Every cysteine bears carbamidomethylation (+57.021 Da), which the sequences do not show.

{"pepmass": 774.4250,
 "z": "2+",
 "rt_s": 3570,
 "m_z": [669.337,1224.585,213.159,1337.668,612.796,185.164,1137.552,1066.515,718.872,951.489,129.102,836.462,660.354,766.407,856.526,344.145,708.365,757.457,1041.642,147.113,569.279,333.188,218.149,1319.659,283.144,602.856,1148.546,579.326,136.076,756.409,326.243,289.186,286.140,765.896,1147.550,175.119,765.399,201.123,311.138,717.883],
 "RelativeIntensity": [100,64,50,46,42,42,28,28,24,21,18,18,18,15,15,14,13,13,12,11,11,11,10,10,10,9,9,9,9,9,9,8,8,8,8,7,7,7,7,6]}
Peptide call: LDDYGKVNIQLAAK
Confidence in the match: high
Modifications: none
Chemical formula: C69H114N18O22
Calculated mass: 1546.8355 Da
Mass error: -0.0 ppm
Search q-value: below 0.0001
Source protein: OmpA family protein (DWX27_06550, A0A3E4I2T6)
Protein positions: 297-310
Species: Bacteroides intestinalis
Measured neutral mass: 1546.835 Da
Peak assignments:
129.10 → y1-H2O
136.08 → Imm-Y
147.11 → y1
201.12 → a2
218.15 → y2
289.19 → y3
344.15 → b3
602.86 → y11++
717.88 → y13++
757.46 → y7
856.53 → y8
1041.64 → y10
Probable co-eluting peptide: LVLSADDKEFVGTR [z=2] - y1 175.12, b2 213.16, b3 326.24, y3 333.19, y5 579.33, y6 708.37, y7 836.46, y8 951.49, y9 1066.52, y10 1137.55, y11 1224.59, y12 1337.67

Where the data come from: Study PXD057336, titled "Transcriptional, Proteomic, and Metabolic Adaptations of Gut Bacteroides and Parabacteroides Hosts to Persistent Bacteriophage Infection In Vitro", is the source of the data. Protein digestion was performed with trypsin. For these measurements the instrument was Orbitrap Exploris 480 and fragmentation was done by HCD.